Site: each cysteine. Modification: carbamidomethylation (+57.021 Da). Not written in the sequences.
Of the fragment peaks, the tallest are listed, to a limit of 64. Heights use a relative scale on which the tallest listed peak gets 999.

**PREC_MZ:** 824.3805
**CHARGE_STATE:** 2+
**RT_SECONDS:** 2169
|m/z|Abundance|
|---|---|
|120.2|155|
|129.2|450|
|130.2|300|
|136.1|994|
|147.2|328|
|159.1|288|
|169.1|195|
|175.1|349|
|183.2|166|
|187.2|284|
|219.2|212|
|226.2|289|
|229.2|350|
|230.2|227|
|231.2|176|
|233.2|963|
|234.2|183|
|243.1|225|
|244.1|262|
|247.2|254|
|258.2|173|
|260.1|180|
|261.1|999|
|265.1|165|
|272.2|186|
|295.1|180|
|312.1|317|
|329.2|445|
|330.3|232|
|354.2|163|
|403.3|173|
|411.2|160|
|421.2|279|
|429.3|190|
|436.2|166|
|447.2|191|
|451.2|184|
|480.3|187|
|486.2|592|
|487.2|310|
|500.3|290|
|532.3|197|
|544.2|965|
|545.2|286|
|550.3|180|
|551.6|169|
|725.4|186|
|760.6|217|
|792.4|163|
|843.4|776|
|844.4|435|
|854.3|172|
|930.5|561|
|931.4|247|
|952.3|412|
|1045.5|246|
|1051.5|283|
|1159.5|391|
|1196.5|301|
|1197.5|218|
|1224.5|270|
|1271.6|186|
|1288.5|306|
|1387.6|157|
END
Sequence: LFVENDSPSDGGTPGR
Confidence: 99%
PTMs: none; Precursor error: -4.4 ppm; Backbone bonds with an ion: 9 of 15; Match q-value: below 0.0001; Neutral mass: 1646.746 Da
Ions assigned: 261.1 = b_2, 544.2 = y_6, 233.2 = a_2, 843.4 = y_9, 930.5 = y_10, 329.2 = y_3, 844.4 = y_9 iso1, 1159.5 = y_12, 175.1 = y_1, 312.1 = y_3-NH3, 1288.5 = y_13, 545.2 = y_6 iso1, 931.4 = y_10 iso1, 1045.5 = y_11, 243.1 = b_2-H2O, 1387.6 = y_14, 120.2 = immonium F

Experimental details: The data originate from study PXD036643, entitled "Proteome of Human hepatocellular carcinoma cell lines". Sampled organism(s): Homo sapiens. The sample: run type: fraction series; strain: HCCLM3; material: cultured cells; health: hepatocellular carcinoma; medium: DMEM with 10% fetal bovine serum; extract: whole-cell lysate tryptic peptides, high-pH reversed-phase fractionated; fraction: 1. Proteolysis was carried out with trypsin. The instrument in this experiment was Q Exactive HF; ions were fragmented by HCD. MS2 resolution: low (0.5 m/z tolerance).